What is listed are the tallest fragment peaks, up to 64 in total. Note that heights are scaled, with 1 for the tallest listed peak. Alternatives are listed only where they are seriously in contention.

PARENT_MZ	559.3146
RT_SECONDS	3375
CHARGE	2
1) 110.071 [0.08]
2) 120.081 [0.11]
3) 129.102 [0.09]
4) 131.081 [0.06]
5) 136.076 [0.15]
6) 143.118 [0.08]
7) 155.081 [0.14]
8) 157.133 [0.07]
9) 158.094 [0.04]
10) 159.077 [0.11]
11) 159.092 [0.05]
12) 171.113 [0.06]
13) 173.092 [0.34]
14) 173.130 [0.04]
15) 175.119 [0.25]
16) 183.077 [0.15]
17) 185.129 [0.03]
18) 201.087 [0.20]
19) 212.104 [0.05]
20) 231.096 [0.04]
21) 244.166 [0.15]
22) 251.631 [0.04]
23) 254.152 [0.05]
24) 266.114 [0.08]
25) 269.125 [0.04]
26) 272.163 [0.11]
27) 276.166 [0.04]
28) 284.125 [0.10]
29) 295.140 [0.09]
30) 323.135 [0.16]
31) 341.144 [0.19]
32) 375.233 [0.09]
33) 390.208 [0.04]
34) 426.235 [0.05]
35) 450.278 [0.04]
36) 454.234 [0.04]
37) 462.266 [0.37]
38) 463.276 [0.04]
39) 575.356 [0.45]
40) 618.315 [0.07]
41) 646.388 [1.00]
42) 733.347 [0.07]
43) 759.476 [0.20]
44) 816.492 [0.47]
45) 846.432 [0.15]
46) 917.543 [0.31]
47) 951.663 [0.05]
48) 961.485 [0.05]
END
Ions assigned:
175.119	y1 +R
375.233	y3 +SL
462.266	y4 +S
575.356	y5 +L
646.388	y6 +A
759.476	y7 +L
816.492	y8 +G
917.543	y9 +T
201.087	b2 +EA
158.094	y1-NH3
183.077	b2-H2O
284.125	b3-H2O
341.144	b4-H2O
454.234	b5-H2O
173.092	a2
131.081	int(TG-CO)
143.118	int(GL-CO)
157.133	int(LA-CO)
159.077	int(TG)
171.113	int(GL)
185.129	int(LA)
Peptide call: EATGLALSSLR, 99%
Elemental formula: C47H84N14O17 | Mass error: +0.7 ppm | Matched intensity: 69% | Backbone bonds with an ion: 8 of 10 | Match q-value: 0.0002 | From protein: Monocyte differentiation antigen CD14 (CD14, P08571) | Specificity: one end was not made by the enzyme

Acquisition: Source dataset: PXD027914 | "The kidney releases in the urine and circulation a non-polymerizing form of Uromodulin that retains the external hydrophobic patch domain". Source organism: Homo sapiens. Sample conditions: material: urine; method: Orbitrap Exploris 480, FAIMS 3 compensation voltages, 180 min gradient. Proteolysis: trypsin. The data were collected using HCD fragmentation.